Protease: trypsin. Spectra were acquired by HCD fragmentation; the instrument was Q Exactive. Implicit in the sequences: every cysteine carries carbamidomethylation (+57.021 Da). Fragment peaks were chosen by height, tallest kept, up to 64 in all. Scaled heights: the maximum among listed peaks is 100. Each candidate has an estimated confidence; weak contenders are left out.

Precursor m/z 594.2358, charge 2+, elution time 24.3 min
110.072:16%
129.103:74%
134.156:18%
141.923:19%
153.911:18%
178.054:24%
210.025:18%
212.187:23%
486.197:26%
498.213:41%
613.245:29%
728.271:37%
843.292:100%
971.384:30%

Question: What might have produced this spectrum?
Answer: TDKDDDYCR [99%]

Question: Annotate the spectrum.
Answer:
  486.197 y7++
  498.213 y3
  613.245 y4
  728.271 y5
  843.292 y6
  971.384 y7

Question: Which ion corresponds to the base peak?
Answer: That's y6 at m/z 843.292, in other words the last 6 residues (DDDYCR), charge 1+.

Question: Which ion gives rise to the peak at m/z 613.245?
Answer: m/z 613.245 is identified as y4, representing the last 4 residues (DYCR), charge 1+.

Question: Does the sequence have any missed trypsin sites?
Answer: The count is 1, after K3.

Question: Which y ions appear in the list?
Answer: y3, y4, y5, y6 and y7.